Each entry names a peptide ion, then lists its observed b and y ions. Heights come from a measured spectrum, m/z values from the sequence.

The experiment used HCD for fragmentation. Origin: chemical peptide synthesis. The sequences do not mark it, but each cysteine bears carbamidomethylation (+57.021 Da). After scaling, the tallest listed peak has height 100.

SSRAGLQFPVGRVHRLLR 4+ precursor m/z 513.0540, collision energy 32
#1 [175.071,3.4] = b2
#2 [175.119,25.4] = y1
#3 [279.198,2.6] = y4(2+)
#4 [286.661,5.3] = b6(2+)
#5 [288.203,3.7] = y2
#6 [331.172,4.7] = b3
#7 [350.690,18.4] = b7(2+)
#8 [397.261,2.6] = y6(2+)
#9 [401.287,4.8] = y3
#10 [401.591,39.9] = y10(3+)
#11 [402.210,2.9] = b4
#12 [424.225,5.4] = b8(2+)
#13 [450.614,11.4] = y11(3+)
#14 [459.231,6.3] = b5
#15 [493.300,11.1] = y12(3+)
#16 [503.823,4.5] = y8(2+)
#17 [530.995,4.0] = y13(3+)
#18 [550.002,11.7] = y14(3+)
#19 [553.357,9.9] = y9(2+)
#20 [572.315,27.1] = b6
#21 [573.681,25.0] = y15(3+)
#22 [588.004,3.6] = b16(3+)
#23 [601.883,100.0] = y10(2+)
#24 [625.699,8.4] = b17(3+)
#25 [625.715,8.4] = y16(3+)
#26 [675.417,17.3] = y11(2+)
#27 [700.374,44.0] = b7
#28 [739.447,3.4] = y12(2+)
#29 [847.442,8.8] = b8

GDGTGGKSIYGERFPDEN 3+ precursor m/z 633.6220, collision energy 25
#1 [133.061,77.1] = y1
#2 [173.056,18.1] = b2
#3 [230.077,6.9] = b3
#4 [262.103,6.4] = y2
#5 [331.125,9.3] = b4
#6 [377.130,2.7] = y3
#7 [387.193,1.1] = b9(2+)
#8 [388.146,1.4] = b5
#9 [445.168,0.7] = b6
#10 [453.701,0.5] = y7(2+)
#11 [468.725,1.4] = b10(2+)
#12 [474.183,17.1] = y4
#13 [482.212,3.3] = y8(2+)
#14 [563.744,10.2] = y9(2+)
#15 [573.263,3.0] = b7
#16 [621.251,7.6] = y5
#17 [639.807,19.1] = b13(2+)
#18 [660.295,6.3] = b8
#19 [713.341,25.2] = b14(2+)
#20 [727.849,1.3] = y12(2+)
#21 [756.360,8.3] = y13(2+)
#22 [761.868,4.4] = b15(2+)
#23 [773.379,21.3] = b9
#24 [777.353,6.5] = y6
#25 [784.871,34.2] = y14(2+)
#26 [819.381,38.6] = b16(2+)
#27 [835.394,9.4] = y15(2+)
#28 [863.905,29.4] = y16(2+)
#29 [883.903,100.0] = b17(2+)
#30 [906.395,4.7] = y7
#31 [936.442,3.8] = b10
#32 [963.417,25.0] = y8
#33 [1122.506,0.8] = b12
#34 [1126.480,8.7] = y9
#35 [1326.596,0.9] = y11

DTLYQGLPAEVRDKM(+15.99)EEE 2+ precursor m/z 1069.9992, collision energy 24
#1 [330.166,42.0] = b3
#2 [493.229,23.7] = b4
#3 [621.288,15.0] = b5
#4 [674.806,11.6] = y11(2+)
#5 [678.309,40.4] = b6
#6 [681.276,11.3] = y5
#7 [791.393,55.8] = b7
#8 [823.888,17.1] = y14(2+)
#9 [905.420,32.8] = y15(2+)
#10 [952.404,14.0] = y7
#11 [961.962,19.5] = y16(2+)
#12 [996.473,42.7] = b17(2+)
#13 [1012.486,36.7] = y17(2+)
#14 [1051.472,14.6] = y8
#15 [1348.605,100.0] = y11

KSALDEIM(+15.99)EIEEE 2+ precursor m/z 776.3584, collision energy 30
#1 [148.060,84.7] = y1
#2 [216.134,3.6] = b2
#3 [277.103,26.2] = y2
#4 [287.171,5.0] = b3
#5 [379.208,2.5] = b7(2+)
#6 [400.255,16.7] = b4
#7 [406.146,22.4] = y3
#8 [452.726,27.1] = b8(2+)
#9 [515.282,19.4] = b5
#10 [517.247,58.2] = b9(2+)
#11 [573.789,13.7] = b10(2+)
#12 [638.310,11.3] = b11(2+)
#13 [644.325,20.6] = b6
#14 [648.272,5.7] = y5
#15 [702.832,1.9] = b12(2+)
#16 [757.409,52.7] = b7
#17 [795.308,4.4] = y6
#18 [904.444,33.5] = b8
#19 [1033.487,100.0] = b9
#20 [1146.571,65.7] = b10
#21 [1275.614,42.9] = b11
#22 [1404.656,3.6] = b12

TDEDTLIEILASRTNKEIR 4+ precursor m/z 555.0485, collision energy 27
#1 [175.119,1.4] = y1
#2 [217.082,31.2] = b2
#3 [288.203,7.5] = y2
#4 [346.124,6.3] = b3
#5 [358.872,0.7] = y9(3+)
#6 [396.567,10.4] = y10(3+)
#7 [417.246,1.1] = y3
#8 [434.261,12.6] = y11(3+)
#9 [458.770,2.3] = y7(2+)
#10 [461.151,6.2] = b4
#11 [477.276,8.1] = y12(3+)
#12 [502.286,19.7] = y8(2+)
#13 [514.970,13.3] = y13(3+)
#14 [537.804,83.0] = y9(2+)
#15 [552.665,5.9] = y14(3+)
#16 [562.199,8.4] = b5
#17 [586.348,8.2] = y15(3+)
#18 [594.346,100.0] = y10(2+)
#19 [624.690,14.6] = y16(3+)
#20 [643.997,1.1] = b17(3+)
#21 [650.888,57.6] = y11(2+)
#22 [667.704,39.3] = y17(3+)
#23 [675.283,22.7] = b6
#24 [706.046,22.0] = y18(3+)
#25 [715.410,87.9] = y12(2+)
#26 [771.952,28.3] = y13(2+)
#27 [788.367,7.5] = b7
#28 [828.494,6.1] = y14(2+)
#29 [879.018,4.9] = y15(2+)
#30 [917.410,12.5] = b8
#31 [936.531,3.3] = y16(2+)
#32 [1030.494,3.9] = b9

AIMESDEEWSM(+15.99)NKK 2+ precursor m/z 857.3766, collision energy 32
#1 [147.113,17.5] = y1
#2 [185.128,100.0] = b2
#3 [275.208,9.1] = y2
#4 [316.169,28.1] = b3
#5 [389.251,20.0] = y3
#6 [445.212,9.7] = b4
#7 [532.244,2.8] = b5
#8 [534.245,3.1] = y8(2+)
#9 [536.286,12.4] = y4
#10 [591.758,4.4] = y9(2+)
#11 [623.318,43.8] = y5
#12 [635.274,25.0] = y10(2+)
#13 [699.796,16.0] = y11(2+)
#14 [765.316,71.4] = y12(2+)
#15 [776.313,2.9] = b7
#16 [809.397,30.2] = y6
#17 [821.858,11.3] = y13(2+)
#18 [905.356,5.9] = b8
#19 [938.440,20.2] = y7
#20 [1067.483,20.0] = y8
#21 [1182.510,21.2] = y9
#22 [1269.542,54.2] = y10
#23 [1398.584,35.6] = y11
#24 [1529.625,29.6] = y12

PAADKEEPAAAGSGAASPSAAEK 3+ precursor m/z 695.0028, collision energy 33
#1 [147.113,42.4] = y1
#2 [169.097,65.9] = b2
#3 [240.134,52.3] = b3
#4 [276.155,14.7] = y2
#5 [347.193,15.0] = y3
#6 [355.161,26.4] = b4
#7 [418.230,18.9] = y4
#8 [419.701,12.0] = b8(2+)
#9 [455.219,32.0] = b9(2+)
#10 [490.738,55.4] = b10(2+)
#11 [505.262,8.6] = y5
#12 [526.256,13.8] = b11(2+)
#13 [554.767,14.2] = b12(2+)
#14 [587.789,18.3] = y14(2+)
#15 [598.283,12.6] = b13(2+)
#16 [602.314,100.0] = y6
#17 [612.299,18.5] = b6
#18 [662.312,18.5] = b15(2+)
#19 [689.346,56.4] = y7
#20 [741.341,36.5] = b7
#21 [741.347,36.5] = b17(2+)
#22 [760.384,64.6] = y8
#23 [831.421,33.9] = y9
#24 [838.394,12.7] = b8
#25 [888.442,51.6] = y10
#26 [909.431,14.6] = b9
#27 [975.474,25.7] = y11
#28 [980.468,23.7] = b10
#29 [1032.496,44.3] = y12
#30 [1103.533,20.1] = y13
#31 [1174.570,15.8] = y14

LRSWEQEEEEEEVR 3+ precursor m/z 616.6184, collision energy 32
#1 [175.119,35.7] = y1
#2 [266.640,0.5] = y4(2+)
#3 [270.192,16.1] = b2
#4 [272.156,4.6] = b4(2+)
#5 [274.187,49.3] = y2
#6 [331.161,0.6] = y5(2+)
#7 [336.677,13.3] = b5(2+)
#8 [357.224,8.6] = b3
#9 [395.682,0.4] = y6(2+)
#10 [400.706,10.7] = b6(2+)
#11 [403.230,37.2] = y3
#12 [465.227,9.9] = b7(2+)
#13 [529.749,3.9] = b8(2+)
#14 [532.273,63.3] = y4
#15 [543.304,54.1] = b4
#16 [588.754,0.5] = y9(2+)
#17 [594.270,1.2] = b9(2+)
#18 [661.315,81.3] = y5
#19 [672.346,100.0] = b5
#20 [790.358,88.2] = y6
#21 [800.405,55.4] = b6
#22 [867.882,1.4] = y13(2+)
#23 [919.400,55.5] = y7
#24 [929.448,37.4] = b7
#25 [1048.443,26.8] = y8
#26 [1058.490,16.3] = b8
#27 [1176.501,2.5] = y9
#28 [1187.533,6.7] = b9
#29 [1316.575,1.1] = b10

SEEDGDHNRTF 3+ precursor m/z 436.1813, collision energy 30
#1 [166.086,100.0] = y1
#2 [217.082,40.4] = b2
#3 [267.134,5.2] = y2
#4 [337.672,33.0] = y5(2+)
#5 [423.235,17.9] = y3
#6 [423.696,63.7] = y7(2+)
#7 [481.210,45.5] = y8(2+)
#8 [537.278,20.3] = y4
#9 [545.731,63.6] = y9(2+)
#10 [610.252,12.6] = y10(2+)
#11 [674.337,19.6] = y5
#12 [846.385,9.4] = y7
#13 [961.412,7.9] = y8

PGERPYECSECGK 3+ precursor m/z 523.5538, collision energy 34
#1 [147.113,4.8] = y1
#2 [155.081,4.3] = b2
#3 [204.134,9.4] = y2
#4 [220.616,1.8] = b4(2+)
#5 [269.143,0.5] = b5(2+)
#6 [284.124,1.7] = b3
#7 [350.674,3.6] = b6(2+)
#8 [364.165,13.3] = y3
#9 [370.639,2.0] = y6(2+)
#10 [415.196,7.5] = b7(2+)
#11 [440.225,3.9] = b4
#12 [493.208,6.9] = y4
#13 [495.211,4.8] = b8(2+)
#14 [538.727,2.7] = b9(2+)
#15 [565.218,1.3] = y9(2+)
#16 [580.240,9.6] = y5
#17 [603.248,3.0] = b10(2+)
#18 [643.269,5.4] = y10(2+)
#19 [700.341,2.4] = b6
#20 [707.790,10.3] = y11(2+)
#21 [736.301,100.0] = y12(2+)
#22 [740.270,9.5] = y6
#23 [829.384,5.5] = b7
#24 [869.313,2.5] = y7
#25 [989.415,0.7] = b8
#26 [1032.376,0.6] = y8
#27 [1076.447,1.0] = b9
#28 [1129.429,3.1] = y9
#29 [1205.489,1.7] = b10